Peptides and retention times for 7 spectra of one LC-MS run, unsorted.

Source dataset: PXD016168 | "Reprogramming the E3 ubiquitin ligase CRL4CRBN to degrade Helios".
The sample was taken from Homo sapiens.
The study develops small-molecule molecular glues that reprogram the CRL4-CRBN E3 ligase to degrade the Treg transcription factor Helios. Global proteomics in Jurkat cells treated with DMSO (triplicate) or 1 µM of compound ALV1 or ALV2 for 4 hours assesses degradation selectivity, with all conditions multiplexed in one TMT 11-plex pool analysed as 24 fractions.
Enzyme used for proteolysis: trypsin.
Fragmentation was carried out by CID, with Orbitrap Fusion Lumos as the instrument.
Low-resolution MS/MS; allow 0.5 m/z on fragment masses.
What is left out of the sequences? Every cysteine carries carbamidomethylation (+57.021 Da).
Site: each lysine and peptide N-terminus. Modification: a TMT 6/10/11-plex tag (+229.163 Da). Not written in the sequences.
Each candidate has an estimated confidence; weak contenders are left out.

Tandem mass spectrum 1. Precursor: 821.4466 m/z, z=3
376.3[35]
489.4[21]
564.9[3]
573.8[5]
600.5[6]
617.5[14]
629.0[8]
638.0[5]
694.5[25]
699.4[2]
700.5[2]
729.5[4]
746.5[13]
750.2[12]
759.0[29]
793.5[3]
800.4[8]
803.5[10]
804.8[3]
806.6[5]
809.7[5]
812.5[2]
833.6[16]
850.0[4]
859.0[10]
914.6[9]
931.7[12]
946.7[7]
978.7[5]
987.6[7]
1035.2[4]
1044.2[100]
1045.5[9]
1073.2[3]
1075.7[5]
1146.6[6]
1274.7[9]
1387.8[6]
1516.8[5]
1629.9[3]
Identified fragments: 376.3 -> y1 +K; 489.4 -> y2 +L; 617.5 -> y3 +Q; 746.5 -> y4 +E; 833.6 -> y5 +S; 946.7 -> y6 +L; 1075.7 -> y7 +E; 729.5 -> b4; 800.4 -> b5 +A; 1045.5 -> b7 +MN; 1146.6 -> b8 +T; 573.8 -> b8^2+; 1274.7 -> b9 +Q; 638.0 -> b9^2+; 1387.8 -> b10 +L; 694.5 -> b10^2+; 1516.8 -> b11 +E; 759.0 -> b11^2+; 1629.9 -> b12 +L; 1044.2 -> b16^2+; 564.9 -> b8-H2O^2+; 629.0 -> b9-H2O^2+; 750.2 -> b11-H2O^2+; 806.6 -> b12-H2O^2+; 850.0 -> b13-H2O^2+; 914.6 -> b14-H2O^2+; 978.7 -> b15-H2O^2+; 1035.2 -> b16-H2O^2+; 931.7 -> b6 or y14^2+
Candidates, best first:
1) QLEEAMNTQLELSEQLK (0.99)
Elution time: 170.3 minutes

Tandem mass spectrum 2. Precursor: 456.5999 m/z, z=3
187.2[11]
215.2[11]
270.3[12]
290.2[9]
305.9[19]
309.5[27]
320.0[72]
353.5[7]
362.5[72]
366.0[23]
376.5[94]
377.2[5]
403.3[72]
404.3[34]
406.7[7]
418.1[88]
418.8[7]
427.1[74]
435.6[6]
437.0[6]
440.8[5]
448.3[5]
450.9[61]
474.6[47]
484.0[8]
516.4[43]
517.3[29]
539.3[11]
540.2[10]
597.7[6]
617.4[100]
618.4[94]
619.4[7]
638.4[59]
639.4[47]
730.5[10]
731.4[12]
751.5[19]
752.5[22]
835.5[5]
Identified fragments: 290.2 -> y2 +DR; 403.3 -> y3 +I; 516.4 -> y4 +I; 617.4 -> y5 +T; 309.5 -> y5^2+; 730.5 -> y6 +I; 366.0 -> y6^2+; 539.3 -> b3 +HGD; 270.3 -> b3^2+; 638.4 -> b4 +V; 320.0 -> b4^2+; 751.5 -> b5 +I; 376.5 -> b5^2+; 427.1 -> b6^2+ +T; 597.7 -> b9^2+ +IID; 450.9 -> parent-H2O^3+
Candidates, best first:
1) HGDVITIIDR (0.99)
Elution time: 54.0 minutes

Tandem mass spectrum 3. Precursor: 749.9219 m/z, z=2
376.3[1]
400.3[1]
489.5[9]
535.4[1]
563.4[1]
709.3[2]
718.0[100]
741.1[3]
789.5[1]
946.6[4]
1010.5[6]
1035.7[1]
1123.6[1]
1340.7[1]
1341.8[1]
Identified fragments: 376.3 -> y1 +K; 489.5 -> y2 +L; 789.5 -> y5 +AND; 400.3 -> b2 +GL; 563.4 -> b3 +Y; 1010.5 -> b7; 1123.6 -> b8 +L; 535.4 -> a3; 741.1 -> parent-H2O^2+
Candidates, best first:
1) GLYM(+15.99)ANDLK (0.99)
Elution time: 68.7 minutes

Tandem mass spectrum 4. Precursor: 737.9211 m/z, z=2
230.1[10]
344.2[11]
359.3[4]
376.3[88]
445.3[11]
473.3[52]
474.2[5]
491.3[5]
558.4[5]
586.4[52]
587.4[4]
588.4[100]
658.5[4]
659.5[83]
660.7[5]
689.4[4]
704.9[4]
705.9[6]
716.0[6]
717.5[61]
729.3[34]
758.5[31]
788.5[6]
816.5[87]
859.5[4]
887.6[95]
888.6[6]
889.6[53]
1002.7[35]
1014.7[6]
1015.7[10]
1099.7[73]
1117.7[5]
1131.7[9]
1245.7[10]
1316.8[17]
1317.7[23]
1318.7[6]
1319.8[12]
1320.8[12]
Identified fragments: 376.3 -> y1 +K; 491.3 -> y2 +D; 588.4 -> y3 +P; 659.5 -> y4 +A; 758.5 -> y5 +V; 889.6 -> y6 +M; 1002.7 -> y7 +I; 1131.7 -> y8 +E; 344.2 -> b1 +N; 473.3 -> b2 +E; 586.4 -> b3 +I; 717.5 -> b4 +M; 816.5 -> b5 +V; 887.6 -> b6 +A; 1099.7 -> b8 +PD; 359.3 -> y1-NH3; 445.3 -> a2; 558.4 -> a3; 689.4 -> a4; 788.5 -> a5; 859.5 -> a6; 729.3 -> parent-H2O^2+; 474.2 -> b2 M+1; 587.4 -> b3 M+1; 888.6 -> b6 M+1
Candidates, best first:
1) NEIMVAPDK (0.99)
Elution time: 68.0 minutes

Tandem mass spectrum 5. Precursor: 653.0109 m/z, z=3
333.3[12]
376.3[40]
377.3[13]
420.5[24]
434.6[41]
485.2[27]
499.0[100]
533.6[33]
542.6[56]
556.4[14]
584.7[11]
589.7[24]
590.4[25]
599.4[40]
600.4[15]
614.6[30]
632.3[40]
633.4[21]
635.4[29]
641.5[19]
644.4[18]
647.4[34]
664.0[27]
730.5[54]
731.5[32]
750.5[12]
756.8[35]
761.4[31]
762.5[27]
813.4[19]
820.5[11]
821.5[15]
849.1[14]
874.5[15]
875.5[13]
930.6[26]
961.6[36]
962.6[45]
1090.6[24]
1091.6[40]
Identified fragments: 333.3 -> y3 +ASR; 632.3 -> y5 +WL; 761.4 -> y6 +E; 874.5 -> y7 +L; 961.6 -> y8 +S; 1090.6 -> y9 +E; 614.6 -> y10^2+ +H; 599.4 -> b4; 730.5 -> b5 +M; 434.6 -> b6^2+ +H; 499.0 -> b7^2+ +E; 542.6 -> b8^2+ +S; 756.8 -> b11^2+ +LEW; 813.4 -> b12^2+ +L; 647.4 -> parent-H2O^3+; 600.4 -> b4 M+1; 633.4 -> y5 M+1; 731.5 -> b5 M+1
Candidates, best first:
1) ALANMHESLEWLASR (0.99)
Elution time: 152.2 minutes

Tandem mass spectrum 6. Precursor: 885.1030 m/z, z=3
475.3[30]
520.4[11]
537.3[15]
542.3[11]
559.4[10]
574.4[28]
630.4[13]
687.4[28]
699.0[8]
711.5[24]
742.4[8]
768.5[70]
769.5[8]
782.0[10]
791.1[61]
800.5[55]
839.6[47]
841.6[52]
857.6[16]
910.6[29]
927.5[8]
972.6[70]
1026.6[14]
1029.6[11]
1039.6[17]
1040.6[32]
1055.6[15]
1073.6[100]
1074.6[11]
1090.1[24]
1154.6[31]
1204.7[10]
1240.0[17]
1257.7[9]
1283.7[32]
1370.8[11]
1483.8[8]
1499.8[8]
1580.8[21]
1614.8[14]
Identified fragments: 475.3 -> y4; 574.4 -> y5 +V; 711.5 -> y6 +H; 768.5 -> y7 +G; 839.6 -> y8 +A; 910.6 -> y9 +A; 1039.6 -> y10 +E; 520.4 -> y10^2+; 1154.6 -> y11 +D; 1283.7 -> y12 +E; 699.0 -> y13^2+ +L; 1483.8 -> y14 +S; 1580.8 -> y15 +P; 791.1 -> y15^2+; 841.6 -> y16^2+ +T; 927.5 -> y18^2+ +GD; 559.4 -> b3 +AEE; 630.4 -> b4 +A; 687.4 -> b5 +G; 800.5 -> b6 +I; 857.6 -> b7 +G; 972.6 -> b8 +D; 1073.6 -> b9 +T; 537.3 -> b9^2+; 1257.7 -> b11 +PS; 1370.8 -> b12 +L; 1499.8 -> b13 +E; 1614.8 -> b14 +D; 1040.6 -> b19^2+; 1090.1 -> b20^2+ +V; 1204.7 -> b22^2+ +TQ; 782.0 -> y15-H2O^2+; 542.3 -> b3-NH3; 1055.6 -> b9-H2O; 742.4 -> y14^2+ or y22^3+; 769.5 -> y7 M+1; 1074.6 -> b9 M+1
Candidates, best first:
1) AEEAGIGDTPSLEDEAAGHVTQAR (0.99)
Elution time: 66.2 minutes

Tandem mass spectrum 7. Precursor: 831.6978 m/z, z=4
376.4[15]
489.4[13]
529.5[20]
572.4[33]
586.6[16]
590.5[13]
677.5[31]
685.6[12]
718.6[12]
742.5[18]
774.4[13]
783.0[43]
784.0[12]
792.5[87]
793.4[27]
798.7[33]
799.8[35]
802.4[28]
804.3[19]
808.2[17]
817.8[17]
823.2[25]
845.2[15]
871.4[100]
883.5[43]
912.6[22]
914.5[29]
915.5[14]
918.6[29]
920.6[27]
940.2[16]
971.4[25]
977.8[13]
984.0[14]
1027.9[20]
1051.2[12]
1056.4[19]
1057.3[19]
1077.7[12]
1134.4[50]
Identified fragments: 376.4 -> y1 +K; 489.4 -> y2 +L; 590.5 -> y3 +T; 677.5 -> y4 +S; 792.5 -> y5 +D; 920.6 -> y6 +Q; 529.5 -> y7^2+ +H; 971.4 -> y13^2+; 1027.9 -> y14^2+ +I; 685.6 -> y14^3+; 718.6 -> y15^3+ +V; 804.3 -> y17^3+ +QE; 572.4 -> b3 +NID; 742.5 -> b5 +GI; 914.5 -> b7 +GD; 871.4 -> b12^2+; 1134.4 -> b17^2+; 802.4 -> b18^3+ +H; 845.2 -> b19^3+ +Q; 883.5 -> b20^3+ +D; 793.4 -> y5 M+1; 915.5 -> b7 M+1
Candidates, best first:
1) NIDGIGDQEVIKPENGEHQDSTLK (0.99)
Elution time: 85.6 minutes